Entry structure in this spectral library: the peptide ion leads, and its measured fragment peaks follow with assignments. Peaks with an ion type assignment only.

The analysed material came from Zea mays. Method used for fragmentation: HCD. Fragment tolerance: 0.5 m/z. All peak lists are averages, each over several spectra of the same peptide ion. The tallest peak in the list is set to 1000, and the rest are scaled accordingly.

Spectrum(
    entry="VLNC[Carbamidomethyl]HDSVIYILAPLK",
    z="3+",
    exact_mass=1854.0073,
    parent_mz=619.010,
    peaks=[(136.04, 566, "immonium Y"), (147.21, 204, "y1"), (185.27, 228, "a2"), (213.22, 81, "b2"), (260.28, 102, "y2"), (339.31, 75, "y3-H2O"), (357.31, 1000, "y3"), (358.25, 176, "y3 isotope"), (428.38, 456, "y4"), (429.39, 79, "y4 isotope"), (541.52, 543, "y5"), (542.50, 138, "y5 isotope"), (596.33, 60, "a5"), (624.43, 48, "b5"), (654.59, 414, "y6"), (655.56, 135, "y6 isotope"), (685.24, 100, "y12 2+"), (739.43, 120, "b6"), (808.47, 183, "b7-H2O"), (817.61, 604, "y7"), (818.59, 255, "y7 isotope"), (821.95, 59, "y14 2+"), (826.44, 408, "b7"), (827.47, 134, "b7 isotope"), (878.76, 53, "y15 2+"), (907.52, 315, "b8-H2O"), (908.51, 172, "b8-H2O isotope"), (925.52, 579, "b8"), (926.50, 226, "b8 isotope"), (930.66, 141, "y8"), (931.69, 62, "y8 isotope"), (1038.56, 343, "b9"), (1039.52, 168, "b9 isotope"), (1201.64, 135, "b10"), (1202.61, 68, "b10 isotope")]
)
ID confidence: 99%

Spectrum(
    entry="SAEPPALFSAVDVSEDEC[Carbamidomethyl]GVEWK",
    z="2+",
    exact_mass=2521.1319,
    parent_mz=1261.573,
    peaks=[(444.23, 103, "y3-H2O"), (462.34, 91, "y3"), (553.36, 65, "b6"), (638.41, 48, "a7"), (785.51, 38, "a8"), (813.60, 107, "b8"), (971.63, 55, "b10"), (1022.52, 79, "y8"), (1118.35, 1000, "y20 2+"), (1151.55, 53, "y9"), (1238.56, 152, "y10"), (1337.71, 119, "y11"), (1452.66, 156, "y12"), (1453.73, 129, "y12 isotope"), (1551.76, 102, "y13"), (1552.81, 59, "y13 isotope"), (1622.84, 55, "y14"), (1709.90, 106, "y15"), (1710.84, 86, "y15 isotope"), (1856.77, 78, "y16"), (1857.83, 43, "y16 isotope")]
)
ID confidence: 99%